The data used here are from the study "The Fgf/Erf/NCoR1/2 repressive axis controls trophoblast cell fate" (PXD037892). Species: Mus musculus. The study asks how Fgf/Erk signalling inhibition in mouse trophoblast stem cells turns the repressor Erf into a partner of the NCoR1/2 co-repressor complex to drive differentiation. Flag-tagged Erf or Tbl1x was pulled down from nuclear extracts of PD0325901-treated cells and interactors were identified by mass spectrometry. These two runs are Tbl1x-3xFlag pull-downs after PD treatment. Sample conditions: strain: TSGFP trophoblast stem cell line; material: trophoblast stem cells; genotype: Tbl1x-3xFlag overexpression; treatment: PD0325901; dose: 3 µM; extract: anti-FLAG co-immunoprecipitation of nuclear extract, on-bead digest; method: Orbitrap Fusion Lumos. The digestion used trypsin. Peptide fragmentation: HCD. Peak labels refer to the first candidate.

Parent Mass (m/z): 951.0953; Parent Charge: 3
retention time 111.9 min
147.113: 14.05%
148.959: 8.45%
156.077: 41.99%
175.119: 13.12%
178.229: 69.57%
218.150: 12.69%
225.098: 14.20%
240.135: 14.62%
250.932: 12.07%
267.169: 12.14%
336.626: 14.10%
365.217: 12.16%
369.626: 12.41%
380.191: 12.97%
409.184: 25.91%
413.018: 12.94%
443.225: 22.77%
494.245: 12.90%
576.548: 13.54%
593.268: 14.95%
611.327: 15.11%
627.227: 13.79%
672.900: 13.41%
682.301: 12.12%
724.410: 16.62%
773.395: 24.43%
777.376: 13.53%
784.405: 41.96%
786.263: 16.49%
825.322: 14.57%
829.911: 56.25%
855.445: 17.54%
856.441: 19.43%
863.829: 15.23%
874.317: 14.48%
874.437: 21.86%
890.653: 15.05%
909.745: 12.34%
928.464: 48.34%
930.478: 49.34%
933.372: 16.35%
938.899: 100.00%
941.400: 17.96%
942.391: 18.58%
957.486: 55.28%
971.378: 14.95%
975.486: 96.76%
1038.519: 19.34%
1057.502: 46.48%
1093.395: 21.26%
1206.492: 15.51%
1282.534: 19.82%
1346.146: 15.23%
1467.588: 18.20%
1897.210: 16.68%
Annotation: 156.077 is y(1); 225.098 is int(HS); 409.184 is b(4); 443.225 is y(4); 593.268 is b(6); 784.405 is y(7); 855.445 is y(8); 856.441 is b(9)-18; 874.437 is b(9); 938.899 is y(18)^2; 941.400 is b(19)^2; 957.486 is b(10)-18; 975.486 is b(10); 1057.502 is y(10); 1206.492 is y(11); 1467.588 is y(14)
Leading candidate: SPHSPSPIATPPSQSSSC[Methylthio]SDAPMLSTVH (fairly high)
Mods: methylthio (MMTS) blocking on C18
Monoisotopic mass: 2850.2623 Da
Error: +0.6 ppm
Share of listed intensity explained: 44%
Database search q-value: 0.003
Species: Mus musculus
Peptide ends: one end was not made by the enzyme
Order taken from the database: S1-S4, P5-S6, P7-A9, P11-Q14, P22-L24, S25-V27